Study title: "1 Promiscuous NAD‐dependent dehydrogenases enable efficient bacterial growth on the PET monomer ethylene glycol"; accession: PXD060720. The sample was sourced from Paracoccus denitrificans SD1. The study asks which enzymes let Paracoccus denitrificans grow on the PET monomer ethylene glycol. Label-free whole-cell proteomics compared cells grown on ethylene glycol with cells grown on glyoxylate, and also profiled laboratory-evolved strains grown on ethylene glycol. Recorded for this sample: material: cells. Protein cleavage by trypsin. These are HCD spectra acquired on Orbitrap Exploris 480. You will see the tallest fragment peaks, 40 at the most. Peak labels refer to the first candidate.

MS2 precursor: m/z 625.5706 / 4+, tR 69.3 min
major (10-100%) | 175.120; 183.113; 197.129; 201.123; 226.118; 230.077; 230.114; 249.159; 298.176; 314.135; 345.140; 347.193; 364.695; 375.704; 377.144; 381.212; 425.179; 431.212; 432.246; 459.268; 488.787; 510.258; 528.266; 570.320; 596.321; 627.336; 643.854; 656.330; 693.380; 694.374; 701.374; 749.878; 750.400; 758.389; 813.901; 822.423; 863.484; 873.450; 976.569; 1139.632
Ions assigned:
175.120,y1
183.113,int. VT-H2O
197.129,int. PV
201.123,int. VT
226.118,b3
230.077,int. DN
230.114,int. TQ
298.176,int. PVT
345.140,int. TQD
347.193,y6++
375.704,y7++
377.144,int. DNF
425.179,int. NFY
431.212,int. VTTE
432.246,y8++
459.268,y4
488.787,y9++
528.266,int. PVTTE
570.320,y10++
596.321,y5
627.336,int. PVTTEV
643.854,y11++
656.330,b7
693.380,y6
749.878,y13-NH3++
750.400,y7
758.389,y13++
813.901,y14-NH3++
822.423,y14++
863.484,y8
976.569,y9
1139.632,y10
Proposed sequence: GAPVTTEVTQDNFYILGPHGQVR
Conf.: very high
Mods: none
Molecular formula: C111H171N31O35
Calculated monoisotopic mass: 2498.2554 Da
Precursor error: -0.8 ppm
Matched intensity: 89%
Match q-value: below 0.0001
Protein: Electron transfer flavoprotein-ubiquinone oxidoreductase (Pden_0425, A1AZ45)
Protein positions: 73-95
Order taken from the database: G1-P3, V4-E7, V8-T9, D11-N12, G20-V22